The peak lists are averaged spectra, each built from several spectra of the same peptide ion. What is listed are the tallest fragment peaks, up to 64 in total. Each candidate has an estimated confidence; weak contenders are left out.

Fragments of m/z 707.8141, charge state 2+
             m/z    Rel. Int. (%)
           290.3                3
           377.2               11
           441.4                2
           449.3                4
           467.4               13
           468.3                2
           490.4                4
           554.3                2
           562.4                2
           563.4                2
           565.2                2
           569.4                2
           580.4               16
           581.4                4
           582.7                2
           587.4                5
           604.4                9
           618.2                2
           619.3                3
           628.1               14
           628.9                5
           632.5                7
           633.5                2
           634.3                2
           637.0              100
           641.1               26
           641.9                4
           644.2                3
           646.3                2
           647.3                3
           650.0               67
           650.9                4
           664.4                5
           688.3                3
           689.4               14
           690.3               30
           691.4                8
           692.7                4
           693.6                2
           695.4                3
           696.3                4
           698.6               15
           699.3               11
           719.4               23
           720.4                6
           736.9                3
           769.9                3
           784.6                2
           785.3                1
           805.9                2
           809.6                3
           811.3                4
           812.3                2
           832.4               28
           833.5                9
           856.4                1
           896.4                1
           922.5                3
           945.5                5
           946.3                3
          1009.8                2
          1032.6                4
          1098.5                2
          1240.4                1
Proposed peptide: TS(ph)NSLLDNLSDR [about even]; alternatively T(ph)SNSLLDNLSDR [about even]
Peak annotations, assuming the first: 290.3 is y2, 377.2 is y3, 604.4 is y5, 719.4 is y6, 832.4 is y7, 945.5 is y8, 1032.6 is y9, 696.3 is b6, 811.3 is b7, 587.4 is y5-17, 565.2 is b5-18, 698.6 is p-18^2, 720.4 is y6 13C, 812.3 is b7 13C, 833.5 is y7 13C, 946.3 is y8 13C

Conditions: Species of origin: Plasmodium falciparum. The data were collected using CID fragmentation. Fragment masses are of low resolution, good to about 0.5 m/z.